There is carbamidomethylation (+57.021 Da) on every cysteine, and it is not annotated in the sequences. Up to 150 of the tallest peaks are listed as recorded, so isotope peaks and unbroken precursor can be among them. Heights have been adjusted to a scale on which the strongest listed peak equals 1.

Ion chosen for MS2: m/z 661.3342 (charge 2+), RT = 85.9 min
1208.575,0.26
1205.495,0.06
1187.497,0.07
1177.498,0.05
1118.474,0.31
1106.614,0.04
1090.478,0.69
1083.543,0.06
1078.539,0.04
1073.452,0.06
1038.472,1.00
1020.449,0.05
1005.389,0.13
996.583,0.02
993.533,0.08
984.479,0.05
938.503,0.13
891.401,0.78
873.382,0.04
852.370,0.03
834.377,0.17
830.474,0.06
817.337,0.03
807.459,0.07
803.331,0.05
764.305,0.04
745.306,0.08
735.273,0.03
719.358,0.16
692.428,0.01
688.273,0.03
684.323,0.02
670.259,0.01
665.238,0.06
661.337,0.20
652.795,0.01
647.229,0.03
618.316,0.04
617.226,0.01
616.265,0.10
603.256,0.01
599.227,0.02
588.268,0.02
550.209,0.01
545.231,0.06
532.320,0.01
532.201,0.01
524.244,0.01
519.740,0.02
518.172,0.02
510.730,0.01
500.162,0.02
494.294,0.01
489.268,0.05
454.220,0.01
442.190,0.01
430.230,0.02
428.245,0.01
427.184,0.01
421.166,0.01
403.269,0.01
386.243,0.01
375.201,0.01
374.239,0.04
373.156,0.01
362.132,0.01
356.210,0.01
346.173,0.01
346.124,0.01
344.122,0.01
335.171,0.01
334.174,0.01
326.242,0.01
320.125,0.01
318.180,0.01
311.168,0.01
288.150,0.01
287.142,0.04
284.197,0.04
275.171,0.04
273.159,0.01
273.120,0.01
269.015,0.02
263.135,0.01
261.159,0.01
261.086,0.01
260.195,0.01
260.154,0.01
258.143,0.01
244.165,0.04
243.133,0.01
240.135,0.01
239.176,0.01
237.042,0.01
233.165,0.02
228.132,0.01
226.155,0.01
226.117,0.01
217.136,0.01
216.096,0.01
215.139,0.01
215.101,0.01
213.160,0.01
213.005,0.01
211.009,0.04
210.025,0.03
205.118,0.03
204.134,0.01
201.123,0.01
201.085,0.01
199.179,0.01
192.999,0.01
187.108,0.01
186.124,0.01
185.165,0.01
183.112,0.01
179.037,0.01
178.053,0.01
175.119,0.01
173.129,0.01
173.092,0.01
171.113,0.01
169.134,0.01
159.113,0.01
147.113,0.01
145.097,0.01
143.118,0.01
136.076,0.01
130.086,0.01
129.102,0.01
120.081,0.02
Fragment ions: imm(F) at 120.081, y1-H2O at 129.102, y1-NH3 at 130.086, a2 at 143.118, y1 at 147.113, b2 at 171.113, y2-H2O at 186.124, y2-NH3 at 187.108, y2 at 204.134, DV internal at 215.101, VAG internal at 228.132, IF-CO internal at 233.165, y3-NH3 at 258.143, IF internal at 261.159, y3 at 275.171, b3 at 284.197, GIF internal at 318.180, FGD internal at 320.125, DTE internal at 346.124, y4 at 374.239, GIFG internal at 375.201, y5 at 489.268, y10-H2O²⁺ at 510.730, y10²⁺ at 519.740, p²⁺ at 661.337, y7 at 719.358, y8 at 834.377, y9 at 891.401, y10 at 1038.472, y12 at 1208.575
Peptide: LGIFGDTEDVAGK
Conf.: very strong
Modified residues: none; Monoisotopic mass: 1320.6561 Da; Bonds covered: 11 of 12; Protein match: Sarcoplasmic/endoplasmic reticulum calcium ATPase 3 (ATP2A3, Q93084); Species: Homo sapiens

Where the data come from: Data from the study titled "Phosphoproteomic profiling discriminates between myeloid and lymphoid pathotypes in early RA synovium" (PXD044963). The sample material stems from Homo sapiens. Experimental condition: material: synovial tissue biopsy; clinical group: rheumatoid arthritis, lymphoid pathotype; treatment: none (treatment-naive); extract: total proteome. Digest: trypsin. MS instrument: Q Exactive.